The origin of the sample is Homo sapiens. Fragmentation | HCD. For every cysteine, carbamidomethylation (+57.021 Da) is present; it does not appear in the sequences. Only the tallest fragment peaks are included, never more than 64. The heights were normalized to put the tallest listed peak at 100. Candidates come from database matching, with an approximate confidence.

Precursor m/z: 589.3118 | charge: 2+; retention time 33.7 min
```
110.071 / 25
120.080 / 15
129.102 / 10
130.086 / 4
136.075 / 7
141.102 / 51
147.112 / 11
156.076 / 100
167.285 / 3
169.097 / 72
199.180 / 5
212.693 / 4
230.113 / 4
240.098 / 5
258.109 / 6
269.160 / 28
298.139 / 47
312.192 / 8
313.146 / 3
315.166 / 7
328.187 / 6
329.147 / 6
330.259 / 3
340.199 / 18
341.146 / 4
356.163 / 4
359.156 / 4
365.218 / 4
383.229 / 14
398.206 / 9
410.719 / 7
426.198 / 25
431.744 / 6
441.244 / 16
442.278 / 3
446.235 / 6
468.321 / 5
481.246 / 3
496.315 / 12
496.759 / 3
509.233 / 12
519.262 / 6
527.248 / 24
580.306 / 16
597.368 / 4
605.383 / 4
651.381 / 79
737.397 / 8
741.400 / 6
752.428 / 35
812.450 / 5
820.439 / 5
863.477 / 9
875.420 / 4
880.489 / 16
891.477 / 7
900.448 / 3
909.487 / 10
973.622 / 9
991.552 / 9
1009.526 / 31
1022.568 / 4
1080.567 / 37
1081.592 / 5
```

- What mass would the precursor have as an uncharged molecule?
  From (m/z − 1.00728) × 2 we get 1176.609 Da.

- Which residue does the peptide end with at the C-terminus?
  H = histidine.

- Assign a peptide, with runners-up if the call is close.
  1) PAEQTPLTALH (confidence 99%)

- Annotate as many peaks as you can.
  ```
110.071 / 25 imm H
120.080 / 15 unknown
129.102 / 10 unknown
130.086 / 4 unknown
136.075 / 7 unknown
141.102 / 51 a2
147.112 / 11 unknown
156.076 / 100 y1
167.285 / 3 unknown
169.097 / 72 b2
199.180 / 5 unknown
212.693 / 4 unknown
230.113 / 4 internal QT
240.098 / 5 internal EQ-18
258.109 / 6 internal EQ
269.160 / 28 y2
298.139 / 47 b3
312.192 / 8 internal TPL
313.146 / 3 unknown
315.166 / 7 unknown
328.187 / 6 unknown
329.147 / 6 internal AEQ
330.259 / 3 unknown
340.199 / 18 y3
341.146 / 4 internal EQT-18
356.163 / 4 unknown
359.156 / 4 internal EQT
365.218 / 4 unknown
383.229 / 14 internal PLTA
398.206 / 9 a4
410.719 / 7 unknown
426.198 / 25 b4
431.744 / 6 y8-18(2+)
441.244 / 16 y4
442.278 / 3 unknown
446.235 / 6 unknown
468.321 / 5 unknown
481.246 / 3 unknown
496.315 / 12 internal PLTAL
496.759 / 3 y9-17(2+)
509.233 / 12 b5-18
519.262 / 6 unknown
527.248 / 24 b5
580.306 / 16 parent-18(2+)
597.368 / 4 unknown
605.383 / 4 unknown
651.381 / 79 y6
737.397 / 8 unknown
741.400 / 6 unknown
752.428 / 35 y7
812.450 / 5 unknown
820.439 / 5 unknown
863.477 / 9 unknown
875.420 / 4 unknown
880.489 / 16 y8
891.477 / 7 unknown
900.448 / 3 unknown
909.487 / 10 unknown
973.622 / 9 unknown
991.552 / 9 unknown
1009.526 / 31 y9
1022.568 / 4 unknown
1080.567 / 37 y10
1081.592 / 5 unknown
```

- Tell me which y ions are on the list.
  y1, y2, y3, y4, y6, y7, y8, y9 and y10.

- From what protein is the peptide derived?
  Aldehyde dehydrogenase 1A1 (ALDH1A1, P00352), residues 194 to 204.

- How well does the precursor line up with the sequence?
  That is an error of -4.1 ppm, since the calculated m/z is 589.3142.